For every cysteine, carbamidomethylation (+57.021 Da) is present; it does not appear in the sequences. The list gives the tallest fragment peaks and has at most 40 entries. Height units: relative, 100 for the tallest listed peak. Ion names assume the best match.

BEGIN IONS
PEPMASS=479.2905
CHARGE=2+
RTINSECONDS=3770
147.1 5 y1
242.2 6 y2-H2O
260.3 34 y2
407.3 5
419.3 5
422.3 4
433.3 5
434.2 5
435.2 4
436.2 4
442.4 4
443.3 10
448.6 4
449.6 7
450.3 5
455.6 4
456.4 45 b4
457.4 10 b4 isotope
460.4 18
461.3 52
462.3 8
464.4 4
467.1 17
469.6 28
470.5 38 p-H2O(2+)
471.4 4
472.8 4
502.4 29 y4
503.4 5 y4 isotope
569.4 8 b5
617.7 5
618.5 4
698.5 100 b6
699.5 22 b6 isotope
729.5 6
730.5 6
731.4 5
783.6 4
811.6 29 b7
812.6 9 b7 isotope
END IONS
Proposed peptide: RAIDLEIK
Assignment confidence: 0.99
Modified residues: none
Precursor error: +1.0 ppm
Share of listed intensity explained: 60%
Cleavages seen: 4 of 7
Source protein: Nexilin (NEXN, Q0ZGT2)
Observed mass: 956.566 Da
Order not fixed by the main ion series: R1-D4

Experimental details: The sample under study is from Homo sapiens. Protease: trypsin. The fragments were produced by CID. Expect fragment mass errors of up to 0.5 m/z.